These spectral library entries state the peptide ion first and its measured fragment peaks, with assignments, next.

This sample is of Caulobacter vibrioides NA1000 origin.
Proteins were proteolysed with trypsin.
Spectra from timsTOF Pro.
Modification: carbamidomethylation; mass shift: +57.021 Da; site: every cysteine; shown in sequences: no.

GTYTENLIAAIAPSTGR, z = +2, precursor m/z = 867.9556
1735.90/271,
1218.65/54 = b12,
1206.64/35,
1184.70/51,
1147.60/59 = b11,
1106.55/77,
1105.57/45,
1078.57/114,
1069.63/145 = y11,
1035.52/56,
1017.49/47 = b10-NH3,
1007.52/197,
965.49/84,
963.47/77 = b9,
958.51/40,
957.55/101,
955.55/405,
945.47/57 = b9-H2O,
928.44/46,
901.63/37,
892.44/137 = b8,
887.46/95,
874.42/182 = b8-H2O,
858.41/62,
856.43/67,
852.44/126,
851.43/81,
843.47/812 = y9,
840.41/34,
833.37/36,
800.43/45,
781.37/71,
780.40/146 = y15-NH3^2,
780.38/65,
779.36/233 = b7,
772.43/494 = y8,
762.33/307 = b7-NH3,
761.34/475 = b7-H2O,
751.36/47 = a7,
744.32/101,
734.35/97,
701.39/552 = y7,
677.85/48,
666.27/80 = b6,
660.33/93,
649.24/80 = b6-NH3,
633.29/35,
621.24/47,
612.34/36,
593.29/51,
588.31/845 = y6,
571.31/46,
571.29/44 = y6-NH3,
552.23/79 = b5,
534.22/79 = b5-H2O,
532.28/78,
517.27/999 = y5,
517.25/43,
423.18/39 = b4,
420.22/35 = y4,
385.21/71,
377.21/45,
377.18/55,
286.14/43 = internal-PST
Estimated confidence: near certain, 99%

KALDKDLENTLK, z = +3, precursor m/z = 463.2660
1387.78/311 = precursor,
1370.76/594,
1352.74/153,
1259.69/999 = y11,
1242.67/208 = y11-NH3,
1223.66/121 = b11-H2O,
1188.65/510 = y10,
1128.59/127 = b10,
1110.57/341 = b10-H2O,
1094.55/125,
1075.57/767 = y9,
1065.56/135,
1058.55/134 = y9-NH3,
1027.55/114 = b9,
1010.51/187 = b9-NH3,
1000.50/97,
982.50/105,
970.51/127,
960.54/496 = y8,
913.50/117 = b8,
899.44/103,
885.51/110,
832.44/733 = y7,
814.42/138,
798.36/99,
785.41/187,
784.46/134 = b7,
782.40/110,
767.44/123 = b7-NH3,
765.38/124,
756.46/162 = a7,
717.42/670 = y6,
714.36/105,
671.37/223 = b6,
671.37/101,
655.36/242,
654.35/141 = b6-NH3,
636.33/173,
621.34/218 = b11^2,
604.33/979 = y5,
601.28/97,
587.30/109 = y5-NH3,
586.32/335 = y5-H2O,
573.25/127,
556.35/134 = b5,
555.79/178 = b10-H2O^2,
555.24/117,
547.28/108,
542.28/575,
525.27/357,
486.26/103 = internal-KDLE,
475.29/511 = y4,
472.24/304 = internal-LDKD,
454.23/130,
440.21/142,
428.25/378 = b4,
411.22/263 = b4-NH3,
361.24/205 = y3,
359.15/235 = internal-DKD,
345.14/152 = internal-ENT,
327.13/99 = internal-ENT-H2O,
260.20/160 = y2,
244.13/159 = internal-DK,
226.12/121
Estimated confidence: near certain, 99%

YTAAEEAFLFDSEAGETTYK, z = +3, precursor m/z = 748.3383
2243.15/202,
1495.65/511,
1292.55/208,
1248.55/166,
1100.48/210 = y10,
1082.46/76 = y10-H2O,
1071.59/118,
1067.47/97,
996.45/162,
985.45/75 = y9,
950.38/83,
899.40/124,
898.42/108 = y8,
884.52/999,
883.38/456 = b8,
865.37/164 = b8-H2O,
855.39/95 = a8,
850.41/97,
833.42/84,
773.40/135,
769.37/634 = y7,
760.35/85,
740.35/94,
740.31/111,
738.38/119,
736.32/200 = b7,
727.34/85,
726.37/95,
720.31/85,
698.33/791 = y6,
688.40/106,
683.27/148,
675.33/76,
672.25/85,
663.32/166,
662.33/79,
641.33/87,
639.35/80,
638.28/80,
620.28/110,
613.24/116,
612.23/113,
599.32/94,
598.76/79,
597.60/85,
592.29/107,
584.24/108,
575.31/166,
536.24/119 = b5,
512.27/265 = y4,
508.24/73 = a5,
503.29/145,
484.20/125,
465.16/209,
443.20/91,
421.17/128,
411.24/78,
408.20/72,
375.23/91,
332.20/75,
331.12/191,
283.14/146,
263.10/104,
231.11/89
Estimated confidence: near certain, 99%

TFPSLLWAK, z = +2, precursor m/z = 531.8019
1053.50/28,
1029.78/30,
936.52/62,
824.50/46,
814.48/999 = y7,
790.44/32,
718.43/297,
717.43/139 = y6,
708.41/37,
706.43/51,
669.35/46,
668.38/86 = internal-PSLLWA,
665.39/46,
663.37/31,
659.32/39,
650.30/33,
640.38/36,
624.36/28,
623.38/31,
617.35/42,
597.34/127 = internal-PSLLW,
595.41/31,
587.39/60,
585.37/44,
553.35/98,
548.77/38,
543.83/43,
538.29/29,
521.32/25,
517.31/148 = y4,
499.28/49,
494.31/37,
483.29/31,
482.31/287,
481.29/31,
478.78/31,
477.73/45,
470.18/35,
469.19/25,
463.28/30,
458.24/35,
455.26/26,
439.23/33,
424.26/33,
414.27/100,
412.26/59,
412.24/35,
411.26/51,
404.23/205 = y3,
402.18/39,
396.22/38,
382.79/31,
375.22/30,
362.15/42,
333.14/28,
330.18/41,
314.21/79 = internal-SLL,
301.17/31,
298.18/76 = internal-PSL,
298.17/63,
270.18/26,
253.16/33,
249.12/33 = b2,
221.13/219 = a2
Estimated confidence: very likely, 95%

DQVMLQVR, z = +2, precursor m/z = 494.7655
891.45/31,
887.49/124,
859.36/32,
856.47/74 = y7-NH3,
777.43/31,
774.45/42,
745.48/48,
745.44/999 = y6,
704.32/45,
655.41/32,
646.37/729 = y5,
645.41/45,
644.42/60,
629.35/46 = y5-NH3,
616.32/48,
604.27/51,
599.35/33,
573.37/75,
569.32/36,
560.81/47,
560.28/40,
559.30/187,
555.36/31,
542.77/36,
539.32/35,
530.78/50,
517.33/62,
517.20/35,
515.33/482 = y4,
492.33/32,
492.17/33,
481.25/53,
476.20/35,
469.13/36,
452.22/46,
437.74/32,
437.22/44,
432.74/44,
430.22/37,
428.25/33,
423.73/52,
417.12/44,
403.25/36,
402.25/76 = y3,
380.13/39,
373.20/48,
361.22/71,
344.14/39,
343.21/36,
343.16/198 = b3,
327.14/43,
325.15/31 = b3-H2O,
315.16/33 = a3,
275.12/32,
274.18/67 = y2,
272.11/47,
257.17/32,
253.11/33,
251.15/63,
246.16/31,
244.09/198 = b2,
242.15/41 = internal-LQ,
234.12/34,
227.07/32 = b2-NH3
Estimated confidence: near certain, 99%

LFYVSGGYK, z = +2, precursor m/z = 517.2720
934.51/17,
923.45/19,
919.45/354,
918.47/17,
903.42/29 = y8-NH3,
873.42/19,
860.54/18,
856.48/20,
791.41/142,
786.42/417,
786.39/33,
785.41/32,
773.39/34,
773.38/999 = y7,
750.90/18,
746.37/32,
726.32/18,
718.36/52,
712.38/18,
702.36/26,
627.28/47,
621.29/22,
613.37/85,
610.32/495 = b5,
599.28/66,
589.35/155,
555.30/27,
554.26/25,
536.31/17,
528.20/23,
512.21/29,
511.25/491 = y5,
501.30/20,
493.30/28,
482.22/17,
464.22/35,
460.25/18,
458.21/19,
456.73/22,
454.26/17,
451.22/22,
428.22/21,
424.22/215 = b3,
408.62/23,
379.18/18,
373.16/28,
367.20/91 = y3,
366.15/33,
337.15/50,
314.15/28,
310.17/19 = y2,
307.10/17,
305.10/17,
300.14/20,
285.15/21,
280.12/18,
274.11/22,
265.09/21,
263.14/32,
261.16/47 = b2,
238.14/21,
234.16/31,
233.17/83 = a2,
217.13/45
Estimated confidence: near certain, 99%